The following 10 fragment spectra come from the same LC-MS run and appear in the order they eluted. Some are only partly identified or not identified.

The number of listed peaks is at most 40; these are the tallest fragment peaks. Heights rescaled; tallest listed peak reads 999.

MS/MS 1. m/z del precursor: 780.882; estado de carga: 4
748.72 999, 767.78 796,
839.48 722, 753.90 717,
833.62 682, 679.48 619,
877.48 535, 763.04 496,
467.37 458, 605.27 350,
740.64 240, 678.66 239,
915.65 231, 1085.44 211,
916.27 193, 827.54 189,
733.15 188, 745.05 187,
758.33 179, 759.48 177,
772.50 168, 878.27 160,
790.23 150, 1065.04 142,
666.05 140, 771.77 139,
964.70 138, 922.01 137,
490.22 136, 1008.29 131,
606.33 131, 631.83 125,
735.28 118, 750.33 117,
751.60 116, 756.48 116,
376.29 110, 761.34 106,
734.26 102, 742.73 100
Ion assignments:
376.29  y1
490.22  y2
605.27  y3
733.15  y4
877.48  y6
467.37  b6++
748.72  b20+++
833.62  b14++ or y14++
734.26  y4 iso1
What it could be:
1. [+229.1629]-HTRPPDPPASAPPDSSSSNN[+0.9840]GSQDNK[+229.1629] with an M+1 precursor, 50%
2. [+229.1629]-HTRPPDPPASAPPDSSSSN[+0.9840]NGSQDNK[+229.1629] with an M+1 precursor, 30%

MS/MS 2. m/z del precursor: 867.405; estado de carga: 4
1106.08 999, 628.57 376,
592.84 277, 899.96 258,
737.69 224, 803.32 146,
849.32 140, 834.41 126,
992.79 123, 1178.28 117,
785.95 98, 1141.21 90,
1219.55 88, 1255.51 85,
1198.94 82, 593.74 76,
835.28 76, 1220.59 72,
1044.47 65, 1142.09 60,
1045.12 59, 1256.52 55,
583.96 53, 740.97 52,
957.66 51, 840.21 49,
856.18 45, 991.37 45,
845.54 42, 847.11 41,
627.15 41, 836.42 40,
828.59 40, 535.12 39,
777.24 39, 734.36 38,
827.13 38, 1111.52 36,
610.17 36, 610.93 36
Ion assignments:
1219.55  y12
856.18  y16++
737.69  y21+++
1141.21  y22++
1198.94  y23++
627.15  b3
592.84  b9++
1255.51  b10
628.57  b10++
834.41  b14++
992.79  y19++ or y29+++
1220.59  y12 iso1
1256.52  b10 iso1
What it could be:
1. [+229.1629]-MEHLSGGQDAPEADSPEQHPGPPAAEAEQPR with an M+2 precursor, 50%
2. [+229.1629]-MEHLSGGQDAPEADSPEQHPGPPAAEAEQ[+0.9840]PR with an M+1 precursor, 20%
3. [+229.1629]-MEHLSGGQDAPEADSPEQ[+0.9840]HPGPPAAEAEQPR with an M+1 precursor, 15%

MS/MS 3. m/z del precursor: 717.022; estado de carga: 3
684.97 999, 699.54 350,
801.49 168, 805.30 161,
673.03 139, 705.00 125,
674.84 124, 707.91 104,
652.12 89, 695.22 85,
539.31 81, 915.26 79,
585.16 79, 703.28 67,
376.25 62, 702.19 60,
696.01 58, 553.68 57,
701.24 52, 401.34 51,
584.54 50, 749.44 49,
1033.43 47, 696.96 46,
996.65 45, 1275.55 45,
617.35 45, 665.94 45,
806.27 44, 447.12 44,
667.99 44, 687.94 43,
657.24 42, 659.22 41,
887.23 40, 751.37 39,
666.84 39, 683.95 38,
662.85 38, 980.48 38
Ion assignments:
447.12  y5
801.49  y8
401.34  y8++
915.26  y9
673.03  y13++
805.30  b5
674.84  b10++
806.27  b5 iso1
What it could be:
1. [+229.1629]-M[+15.9949]IVDTPGFQNPEQGGSAR, 80%

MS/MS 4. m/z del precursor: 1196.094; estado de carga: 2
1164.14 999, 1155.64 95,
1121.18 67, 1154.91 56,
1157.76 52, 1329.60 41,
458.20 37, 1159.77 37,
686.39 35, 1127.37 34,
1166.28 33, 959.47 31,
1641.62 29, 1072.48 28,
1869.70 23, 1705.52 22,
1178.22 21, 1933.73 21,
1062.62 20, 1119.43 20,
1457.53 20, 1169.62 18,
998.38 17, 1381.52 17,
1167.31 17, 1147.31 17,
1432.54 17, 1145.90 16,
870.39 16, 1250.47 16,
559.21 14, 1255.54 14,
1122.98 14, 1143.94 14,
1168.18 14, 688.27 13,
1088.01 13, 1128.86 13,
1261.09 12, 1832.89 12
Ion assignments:
559.21  y4
688.27  y5
1062.62  y8
1705.52  y14
1933.73  y16
458.20  b2
686.39  b4
959.47  b7
1072.48  b8
1329.60  b10
1832.89  b14
What it could be:
1. [+229.1629]-LDVEGSELQEQM[+15.9949]VEQQQR, 70%

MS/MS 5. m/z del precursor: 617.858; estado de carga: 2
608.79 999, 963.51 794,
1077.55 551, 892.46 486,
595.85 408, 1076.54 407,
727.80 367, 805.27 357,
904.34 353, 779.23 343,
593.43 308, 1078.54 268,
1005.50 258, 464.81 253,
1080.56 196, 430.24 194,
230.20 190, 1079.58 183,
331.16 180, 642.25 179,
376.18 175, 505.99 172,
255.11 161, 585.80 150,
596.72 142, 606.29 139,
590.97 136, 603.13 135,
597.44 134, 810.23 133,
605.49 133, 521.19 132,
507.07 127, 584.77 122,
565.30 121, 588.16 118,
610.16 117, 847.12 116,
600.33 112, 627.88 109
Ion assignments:
642.25  y5
805.27  y6
904.34  y7
331.16  b1
430.24  b2
593.43  b3
779.23  b4
892.46  b5
963.51  b6
255.11  y2-NH3
565.30  a3
608.79  p-H2O++
What it could be:
1. [+229.1629]-TVYWIAPR, 99%

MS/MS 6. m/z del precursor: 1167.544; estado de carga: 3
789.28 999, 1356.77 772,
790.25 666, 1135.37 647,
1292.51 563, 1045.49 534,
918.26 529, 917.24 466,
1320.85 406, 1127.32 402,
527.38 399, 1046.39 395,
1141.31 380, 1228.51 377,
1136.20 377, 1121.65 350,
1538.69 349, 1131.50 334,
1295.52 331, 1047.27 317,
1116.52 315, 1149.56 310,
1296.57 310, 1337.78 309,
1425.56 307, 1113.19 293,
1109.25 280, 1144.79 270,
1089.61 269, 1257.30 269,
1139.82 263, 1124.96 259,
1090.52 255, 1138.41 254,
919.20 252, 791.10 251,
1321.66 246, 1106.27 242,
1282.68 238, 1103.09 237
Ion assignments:
789.28  y7
1045.49  y11
1116.52  y12
1103.09  y22++
527.38  b3
1425.56  b11
1538.69  b12
1228.51  b21++
1257.30  b22++
1292.51  b23++
1320.85  b24++
1356.77  b25++
917.24  y9 or y19++
1046.39  y11 iso1
What it could be:
1. [+229.1629]-ILAPGEEEN[+0.9840]LEIEDDEDEGGAGAGAPDSFPAR, 60%
2. [+229.1629]-ILAPGEEENLEIEDDEDEGGAGAGAPDSFPAR with an M+1 precursor, 30%

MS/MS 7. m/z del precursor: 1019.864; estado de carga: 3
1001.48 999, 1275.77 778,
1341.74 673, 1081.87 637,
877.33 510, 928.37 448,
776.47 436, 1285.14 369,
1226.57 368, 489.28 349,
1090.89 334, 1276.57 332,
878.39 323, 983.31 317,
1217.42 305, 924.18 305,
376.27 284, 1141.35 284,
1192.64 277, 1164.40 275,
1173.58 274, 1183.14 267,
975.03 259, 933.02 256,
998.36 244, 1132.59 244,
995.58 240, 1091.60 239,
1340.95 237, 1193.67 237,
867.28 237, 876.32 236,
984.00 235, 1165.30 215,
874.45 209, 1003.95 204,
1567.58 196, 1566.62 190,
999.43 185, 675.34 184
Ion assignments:
376.27  y1
489.28  y2
675.34  y4
776.47  y5
877.33  y6
1091.60  y8
1192.64  y9
876.32  b13++
933.02  b14++
983.31  b15++
1090.89  b17++
1141.35  b18++
1340.95  b22++
867.28  b13-H2O++
1275.77  b21-H2O++
878.39  y6 iso1
1193.67  y9 iso1
What it could be:
1. [+229.1629]-TFHETLNC[+57.0215]C[+57.0215]GSNTLTTLTTSVLK[+229.1629] with an M+1 precursor, 85%

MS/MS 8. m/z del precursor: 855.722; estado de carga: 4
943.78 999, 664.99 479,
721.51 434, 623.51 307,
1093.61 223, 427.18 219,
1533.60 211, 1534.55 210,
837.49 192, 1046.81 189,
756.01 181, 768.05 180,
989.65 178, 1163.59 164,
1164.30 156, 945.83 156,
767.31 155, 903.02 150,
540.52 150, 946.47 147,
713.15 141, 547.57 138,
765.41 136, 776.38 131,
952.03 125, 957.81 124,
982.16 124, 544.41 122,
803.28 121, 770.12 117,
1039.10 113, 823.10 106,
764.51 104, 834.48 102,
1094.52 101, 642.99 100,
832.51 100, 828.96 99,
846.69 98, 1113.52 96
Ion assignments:
713.15  y5
1533.60  y13
767.31  y13++
945.83  y14++
989.65  y15++
664.99  b11++
721.51  b12++
943.78  b14++
1113.52  b17++
1163.59  b18++
756.01  b13-H2O++
1093.61  y9 or y17-H2O++
1534.55  y13 iso1
What it could be:
1. [+229.1629]-EPTGESSGLQLLSK[+229.1629]PELTPLGIFYNNR with an M+1 precursor, 90%

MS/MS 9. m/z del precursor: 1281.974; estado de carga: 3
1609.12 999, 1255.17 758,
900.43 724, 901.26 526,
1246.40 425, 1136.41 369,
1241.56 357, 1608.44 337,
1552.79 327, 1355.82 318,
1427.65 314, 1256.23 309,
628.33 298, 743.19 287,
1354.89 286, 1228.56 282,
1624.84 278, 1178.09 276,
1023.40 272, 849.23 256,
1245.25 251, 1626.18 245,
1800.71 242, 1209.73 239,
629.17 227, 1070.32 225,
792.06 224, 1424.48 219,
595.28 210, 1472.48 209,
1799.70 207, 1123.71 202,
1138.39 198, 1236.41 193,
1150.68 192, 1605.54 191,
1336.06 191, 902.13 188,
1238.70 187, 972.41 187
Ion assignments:
628.33  y5
972.41  y8
900.43  y15++
1236.41  y21++
595.28  b3
792.06  b12++
What it could be:
1. [+229.1629]-DHLPPPEEEPLVLMC[+57.0215]GPPPMIQYAC[+57.0215]LPNLER with an M+2 precursor, 50%
2. [+229.1629]-DHLPPPEEEPLVLMC[+57.0215]GPPPMIQ[+0.9840]YAC[+57.0215]LPNLER with an M+1 precursor, 5%

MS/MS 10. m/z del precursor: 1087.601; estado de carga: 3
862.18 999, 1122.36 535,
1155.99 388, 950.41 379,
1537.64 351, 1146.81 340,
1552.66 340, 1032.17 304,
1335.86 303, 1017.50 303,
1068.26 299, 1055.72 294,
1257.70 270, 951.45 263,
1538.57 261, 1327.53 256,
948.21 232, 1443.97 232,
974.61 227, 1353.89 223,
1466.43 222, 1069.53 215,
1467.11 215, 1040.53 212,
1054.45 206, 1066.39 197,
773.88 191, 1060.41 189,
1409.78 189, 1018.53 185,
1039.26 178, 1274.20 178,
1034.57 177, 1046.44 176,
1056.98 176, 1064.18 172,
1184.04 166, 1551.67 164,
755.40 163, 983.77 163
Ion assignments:
950.41  y6
1327.53  y9
1537.64  y11
948.21  y12++
983.77  y13++
1040.53  y14++
1122.36  y15++
1409.78  y20++
1466.43  y21++
755.40  b5
1017.50  b7
862.18  b11++
1155.99  b16++
974.61  y13-H2O++
1146.81  b16-H2O++
951.45  y6 iso1
1018.53  b7 iso1
1538.57  y11 iso1
What it could be:
1. [+229.1629]-VILAEFDYNAK[+229.1629]PLETFPFDQSK[+229.1629] with an M+1 precursor, 90%

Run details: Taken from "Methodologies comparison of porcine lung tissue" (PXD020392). Source species: Sus scrofa domesticus. Lung proteins extracted by boiling in SDS/NP-40 lysis buffer, BCA and in-gel quantitation, TMT 11-plex labelling, peptide fractionation, Orbitrap LC-MS with MS2, SPS-MS3 or RTS-MS3 acquisition. Sample conditions: material: lung tissue; tmt mix: control and hydrogen sulfide inhalation lung samples; fraction: fraction 4. Proteolysis: trypsin. MS2 spectra: CID, acquired on Orbitrap Fusion Lumos. Fragment masses are of low resolution, good to about 0.5 m/z.